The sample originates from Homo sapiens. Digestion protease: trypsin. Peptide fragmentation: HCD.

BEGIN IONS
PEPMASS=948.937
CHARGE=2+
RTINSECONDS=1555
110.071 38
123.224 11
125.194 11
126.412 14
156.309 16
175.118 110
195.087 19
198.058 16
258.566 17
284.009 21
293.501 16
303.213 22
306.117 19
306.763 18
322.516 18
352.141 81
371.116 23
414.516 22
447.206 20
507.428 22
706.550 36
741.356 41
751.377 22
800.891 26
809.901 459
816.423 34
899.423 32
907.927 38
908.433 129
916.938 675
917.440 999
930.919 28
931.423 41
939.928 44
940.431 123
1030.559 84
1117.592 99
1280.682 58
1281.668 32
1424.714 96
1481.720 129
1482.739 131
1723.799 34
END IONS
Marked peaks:
- 175.12: y_1
- 303.21: y_2
- 816.42: y_7
- 1030.56: y_9
- 1117.59: y_10
- 1280.68: y_11
- 1424.71: y_13
- 1481.72: y_14
- 809.90: y_15^2
- 800.89: y_15-H2O^2
- 352.14: b_3-CH4SO
- 916.94: parent-CH4SO^2
- 939.93: parent-H2O^2
- 940.43: parent-NH3^2
- 110.07: imm H
- 917.44: parent-CH4SO^2 isotope
Candidates, best first:
#1 M(ox)MHGGSYSLTTSSTHKR	50%
#2 MM(ox)HGGSYSLTTSSTHKR	45%
The site of the modification is ambiguous.